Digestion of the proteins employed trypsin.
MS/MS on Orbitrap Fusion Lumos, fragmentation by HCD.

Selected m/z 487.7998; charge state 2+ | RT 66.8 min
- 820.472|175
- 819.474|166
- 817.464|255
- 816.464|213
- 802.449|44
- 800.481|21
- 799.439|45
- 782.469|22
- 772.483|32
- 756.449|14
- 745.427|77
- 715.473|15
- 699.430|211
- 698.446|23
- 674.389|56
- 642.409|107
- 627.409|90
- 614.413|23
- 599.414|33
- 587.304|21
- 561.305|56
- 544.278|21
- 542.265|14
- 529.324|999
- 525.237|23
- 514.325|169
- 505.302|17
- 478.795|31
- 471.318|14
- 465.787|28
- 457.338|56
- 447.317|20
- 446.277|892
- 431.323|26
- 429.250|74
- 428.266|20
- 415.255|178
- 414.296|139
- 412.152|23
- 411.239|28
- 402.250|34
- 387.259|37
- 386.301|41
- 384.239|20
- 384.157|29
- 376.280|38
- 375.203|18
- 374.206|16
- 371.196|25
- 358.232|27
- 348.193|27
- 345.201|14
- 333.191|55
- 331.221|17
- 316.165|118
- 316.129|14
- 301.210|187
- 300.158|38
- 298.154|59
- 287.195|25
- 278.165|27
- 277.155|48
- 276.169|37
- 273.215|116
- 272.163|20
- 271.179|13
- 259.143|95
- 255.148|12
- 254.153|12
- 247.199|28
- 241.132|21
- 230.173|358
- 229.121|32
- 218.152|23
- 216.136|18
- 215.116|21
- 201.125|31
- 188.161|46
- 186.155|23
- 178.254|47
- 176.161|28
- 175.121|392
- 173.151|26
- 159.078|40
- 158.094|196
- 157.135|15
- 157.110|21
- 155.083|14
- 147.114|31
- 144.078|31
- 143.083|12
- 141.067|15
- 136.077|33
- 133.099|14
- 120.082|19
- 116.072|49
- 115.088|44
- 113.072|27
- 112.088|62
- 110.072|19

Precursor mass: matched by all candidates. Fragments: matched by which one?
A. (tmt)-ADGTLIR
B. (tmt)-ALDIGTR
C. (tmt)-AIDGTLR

Option: B; peptide: (tmt)-ALDIGTR.

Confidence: almost certain, 99%
Peaks accounted for: 112.088 imm. R-17, 141.067 internal GT-18, 157.110 y1-18, 158.094 y1-17, 159.078 internal GT, 175.121 y1, 201.125 internal LD-28, 229.121 internal LD, 230.173 intact tag, 254.153 internal IGT-18, 259.143 y2-17, 272.163 internal IGT, 273.215 a1, 276.169 y2, 301.210 b1, 316.165 y3-17, 333.191 y3, 386.301 a2, 414.296 b2, 428.266 y4-18, 429.250 y4-17, 446.277 y4, 478.795 prec-18(2+), 529.324 b3, 544.278 y5-17, 561.305 y5, 614.413 a4, 642.409 b4, 674.389 y6, 699.430 b5, 772.483 a6, 782.469 b6-18, 800.481 b6